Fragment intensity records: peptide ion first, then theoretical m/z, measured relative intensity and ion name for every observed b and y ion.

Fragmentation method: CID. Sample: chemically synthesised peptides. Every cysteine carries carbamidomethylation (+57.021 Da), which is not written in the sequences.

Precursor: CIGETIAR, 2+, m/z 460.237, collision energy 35
* 175.119=34 (y_1)
* 230.648=1 (y_4^2)
* 246.156=588 (y_2)
* 274.122=232 (b_2)
* 295.169=1 (y_5^2)
* 331.143=40 (b_3)
* 359.240=37 (y_3)
* 380.222=3 (y_7^2)
* 561.234=13 (b_5)
* 589.330=57 (y_5)
* 646.352=1000 (y_6)
* 674.318=23 (b_6)
* 745.355=9 (b_7)
* 759.436=13 (y_7)

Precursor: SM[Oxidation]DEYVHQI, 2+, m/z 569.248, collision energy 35
* 235.075=265 (b_2)
* 260.160=59 (y_2)
* 330.179=1 (y_5^2)
* 350.102=128 (b_3)
* 397.219=1000 (y_3)
* 439.671=16 (b_7^2)
* 452.214=12 (y_7^2)
* 479.144=321 (b_4)
* 496.288=456 (y_4)
* 503.700=519 (b_8^2)
* 525.732=108 (y_8^2)
* 642.208=179 (b_5)
* 659.351=526 (y_5)
* 741.276=346 (b_6)
* 788.394=184 (y_6)
* 878.335=105 (b_7)
* 903.421=972 (y_7)
* 1006.393=30 (b_8)
* 1050.456=2 (y_8)

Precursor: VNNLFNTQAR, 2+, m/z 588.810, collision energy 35
* 175.119=22 (y_1)
* 214.119=110 (b_2)
* 246.156=73 (y_2)
* 295.156=1 (y_5^2)
* 328.162=147 (b_3)
* 374.215=68 (y_3)
* 425.233=15 (y_7^2)
* 441.246=258 (b_4)
* 475.262=160 (y_4)
* 482.254=66 (y_8^2)
* 539.275=102 (y_9^2)
* 589.305=1 (y_5)
* 702.357=49 (b_6)
* 736.374=1000 (y_6)
* 803.405=16 (b_7)
* 849.458=174 (y_7)
* 931.463=27 (b_8)
* 963.501=244 (y_8)
* 1002.500=28 (b_9)
* 1077.544=9 (y_9)

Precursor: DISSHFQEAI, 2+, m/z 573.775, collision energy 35
* 203.139=42 (y_2)
* 229.118=57 (b_2)
* 316.150=6 (b_3)
* 332.182=41 (y_3)
* 344.158=2 (b_6^2)
* 403.182=3 (b_4)
* 408.188=8 (b_7^2)
* 416.203=3 (y_7^2)
* 459.719=23 (y_8^2)
* 460.240=24 (y_4)
* 472.709=84 (b_8^2)
* 508.228=1000 (b_9^2)
* 516.261=22 (y_9^2)
* 540.241=19 (b_5)
* 607.309=10 (y_5)
* 687.310=19 (b_6)
* 744.367=9 (y_6)
* 815.368=157 (b_7)
* 831.400=14 (y_7)
* 918.432=108 (y_8)
* 944.411=184 (b_8)
* 1015.448=321 (b_9)

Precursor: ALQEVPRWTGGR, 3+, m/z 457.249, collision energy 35
* 145.085=1 (y_3^2)
* 175.119=3 (y_1)
* 185.128=153 (b_2)
* 195.608=1 (y_4^2)
* 232.140=1 (y_2)
* 289.162=13 (y_3)
* 313.187=73 (b_3)
* 366.699=14 (y_6^2)
* 390.210=278 (y_4)
* 415.225=362 (y_7^2)
* 442.230=43 (b_4)
* 464.759=135 (y_8^2)
* 490.769=1 (b_8^2)
* 529.281=440 (y_9^2)
* 541.293=71 (b_9^2)
* 541.298=71 (b_5)
* 569.804=2 (b_10^2)
* 576.289=11 (y_5)
* 593.310=1000 (y_10^2)
* 598.315=1 (b_11^2)
* 638.351=4 (b_6)
* 649.852=15 (y_11^2)
* 794.452=1 (b_7)
* 829.443=1 (y_7)
* 980.531=1 (b_8)

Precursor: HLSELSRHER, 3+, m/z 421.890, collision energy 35
* 126.079=5 (b_2^2)
* 175.119=283 (y_1)
* 221.114=15 (y_3^2)
* 234.116=33 (b_4^2)
* 251.150=202 (b_2)
* 299.164=20 (y_4^2)
* 304.162=41 (y_2)
* 334.174=40 (b_6^2)
* 338.182=57 (b_3)
* 399.222=195 (y_6^2)
* 441.220=57 (y_3)
* 463.744=43 (y_7^2)
* 467.225=87 (b_4)
* 480.754=92 (b_8^2)
* 507.260=891 (y_8^2)
* 545.275=377 (b_9^2)
* 563.802=1000 (y_9^2)
* 580.309=29 (b_5)
* 597.322=21 (y_4)
* 667.341=21 (b_6)
* 684.354=9 (y_5)
* 797.438=2 (y_6)
* 823.442=2 (b_7)

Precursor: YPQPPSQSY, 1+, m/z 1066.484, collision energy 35
* 389.182=3 (b_3)
* 397.172=4 (y_3)
* 484.204=2 (y_4)
* 486.235=8 (b_4)
* 581.257=48 (y_5)
* 583.287=4 (b_5)
* 670.320=15 (b_6)
* 678.309=1000 (y_6)
* 798.378=85 (b_7)
* 806.368=20 (y_7)
* 885.410=54 (b_8)
* 903.421=51 (y_8)

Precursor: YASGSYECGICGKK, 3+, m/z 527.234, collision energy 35
* 235.108=108 (b_2)
* 303.176=1 (y_5^2)
* 322.140=6 (b_3)
* 332.229=4 (y_3)
* 379.161=1 (b_4)
* 411.702=21 (y_7^2)
* 492.260=10 (y_4)
* 557.755=6 (y_9^2)
* 601.271=17 (y_10^2)
* 605.344=3 (y_5)
* 629.781=71 (y_11^2)
* 662.365=5 (y_6)
* 673.297=1000 (y_12^2)
* 708.816=97 (y_13^2)
* 717.295=10 (b_13^2)
* 758.299=4 (b_7)
* 822.396=4 (y_7)
* 951.439=2 (y_8)
* 1088.435=1 (b_10)

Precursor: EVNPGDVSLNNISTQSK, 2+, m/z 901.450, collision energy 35
* 343.161=29 (b_3)
* 362.203=16 (y_3)
* 440.214=2 (b_4)
* 446.230=1 (y_8^2)
* 463.251=52 (y_4)
* 497.235=14 (b_5)
* 550.283=228 (y_5)
* 612.262=36 (b_6)
* 653.336=1 (y_12^2)
* 663.367=45 (y_6)
* 681.847=5 (y_13^2)
* 711.331=119 (b_7)
* 730.373=1000 (y_14^2)
* 777.410=86 (y_7)
* 787.394=518 (y_15^2)
* 798.363=31 (b_8)
* 836.929=4 (y_16^2)
* 891.453=156 (y_8)
* 911.447=17 (b_9)
* 1004.537=113 (y_9)
* 1025.490=21 (b_10)
* 1091.569=519 (y_10)
* 1139.533=15 (b_11)
* 1190.638=152 (y_11)
* 1252.617=105 (b_12)
* 1305.664=37 (y_12)
* 1339.649=20 (b_13)
* 1362.686=18 (y_13)
* 1440.697=11 (b_14)
* 1459.739=190 (y_14)
* 1568.755=22 (b_15)
* 1573.782=9 (y_15)
* 1655.787=9 (b_16)
* 1672.850=1 (y_16)

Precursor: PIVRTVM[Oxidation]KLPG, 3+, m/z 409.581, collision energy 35
* 173.092=325 (y_2)
* 211.144=129 (b_2)
* 233.660=14 (b_4^2)
* 281.157=5 (y_5^2)
* 284.184=12 (b_5^2)
* 286.176=45 (y_3)
* 310.213=9 (b_3)
* 330.691=3 (y_6^2)
* 333.719=36 (b_6^2)
* 381.215=6 (y_7^2)
* 414.271=24 (y_4)
* 459.266=46 (y_8^2)
* 466.314=7 (b_4)
* 471.284=150 (b_8^2)
* 508.800=1000 (y_9^2)
* 527.826=328 (b_9^2)
* 561.307=24 (y_5)
* 565.342=473 (y_10^2)
* 567.361=11 (b_5)
* 660.375=2 (y_6)
* 666.430=9 (b_6)
* 761.423=2 (y_7)
* 813.465=40 (b_7)
* 941.560=9 (b_8)

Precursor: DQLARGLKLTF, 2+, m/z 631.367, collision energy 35
* 244.093=138 (b_2)
* 267.134=148 (y_2)
* 311.202=5 (y_5^2)
* 321.172=1 (b_6^2)
* 339.713=6 (y_6^2)
* 357.177=63 (b_3)
* 377.714=7 (b_7^2)
* 380.218=41 (y_3)
* 417.763=10 (y_7^2)
* 428.214=22 (b_4)
* 441.761=42 (b_8^2)
* 453.282=12 (y_8^2)
* 498.303=1000 (b_9^2)
* 508.313=126 (y_4)
* 509.824=87 (y_9^2)
* 548.827=552 (b_10^2)
* 573.853=354 (y_10^2)
* 584.315=102 (b_5)
* 621.397=18 (y_5)
* 641.337=30 (b_6)
* 678.419=37 (y_6)
* 754.421=512 (b_7)
* 834.520=57 (y_7)
* 882.516=569 (b_8)
* 905.557=118 (y_8)
* 995.600=281 (b_9)
* 1018.641=85 (y_9)
* 1096.647=5 (b_10)

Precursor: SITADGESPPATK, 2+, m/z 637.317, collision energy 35
* 201.123=58 (b_2)
* 248.160=29 (y_2)
* 302.171=89 (b_3)
* 319.198=8 (y_3)
* 365.193=1 (y_7^2)
* 373.208=59 (b_4)
* 416.250=27 (y_4)
* 451.217=59 (y_9^2)
* 486.735=85 (y_10^2)
* 488.235=42 (b_5)
* 513.303=379 (y_5)
* 537.259=1000 (y_11^2)
* 545.257=55 (b_6)
* 600.335=306 (y_6)
* 674.299=107 (b_7)
* 729.378=115 (y_7)
* 761.331=188 (b_8)
* 786.399=65 (y_8)
* 858.384=24 (b_9)
* 901.426=682 (y_9)
* 955.437=17 (b_10)
* 972.463=252 (y_10)
* 1026.474=47 (b_11)
* 1073.511=301 (y_11)
* 1127.521=54 (b_12)
* 1186.595=4 (y_12)